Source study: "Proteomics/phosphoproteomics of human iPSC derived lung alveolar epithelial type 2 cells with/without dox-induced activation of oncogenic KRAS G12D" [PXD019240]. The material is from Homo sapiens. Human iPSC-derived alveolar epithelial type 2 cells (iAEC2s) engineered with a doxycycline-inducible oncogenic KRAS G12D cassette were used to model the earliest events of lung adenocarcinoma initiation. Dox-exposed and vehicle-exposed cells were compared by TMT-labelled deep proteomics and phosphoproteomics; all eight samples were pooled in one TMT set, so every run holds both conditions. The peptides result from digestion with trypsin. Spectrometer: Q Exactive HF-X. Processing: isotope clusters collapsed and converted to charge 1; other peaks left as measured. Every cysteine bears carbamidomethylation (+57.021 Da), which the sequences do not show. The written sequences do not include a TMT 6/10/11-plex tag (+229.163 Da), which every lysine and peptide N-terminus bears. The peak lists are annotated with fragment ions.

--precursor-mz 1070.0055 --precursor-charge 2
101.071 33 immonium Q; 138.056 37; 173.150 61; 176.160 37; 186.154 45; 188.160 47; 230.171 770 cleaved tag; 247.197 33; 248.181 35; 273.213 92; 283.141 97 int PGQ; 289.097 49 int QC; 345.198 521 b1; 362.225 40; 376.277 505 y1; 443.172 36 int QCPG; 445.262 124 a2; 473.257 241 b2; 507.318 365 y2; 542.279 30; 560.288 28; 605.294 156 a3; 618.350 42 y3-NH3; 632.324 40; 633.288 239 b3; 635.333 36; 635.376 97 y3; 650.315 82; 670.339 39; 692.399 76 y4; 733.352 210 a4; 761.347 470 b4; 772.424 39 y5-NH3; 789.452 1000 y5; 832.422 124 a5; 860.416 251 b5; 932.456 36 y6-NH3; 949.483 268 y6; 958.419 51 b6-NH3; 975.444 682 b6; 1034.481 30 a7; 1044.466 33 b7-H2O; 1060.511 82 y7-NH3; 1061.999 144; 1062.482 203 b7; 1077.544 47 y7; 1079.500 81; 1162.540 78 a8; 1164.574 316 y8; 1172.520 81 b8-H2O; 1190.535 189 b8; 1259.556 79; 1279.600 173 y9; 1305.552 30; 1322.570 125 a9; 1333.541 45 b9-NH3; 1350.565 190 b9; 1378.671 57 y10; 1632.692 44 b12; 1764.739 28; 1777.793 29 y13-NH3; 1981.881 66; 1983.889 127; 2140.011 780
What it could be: {"DQCQVDSQCPGQMK": "99%"}
Theoretical neutral mass: 2137.9960 Da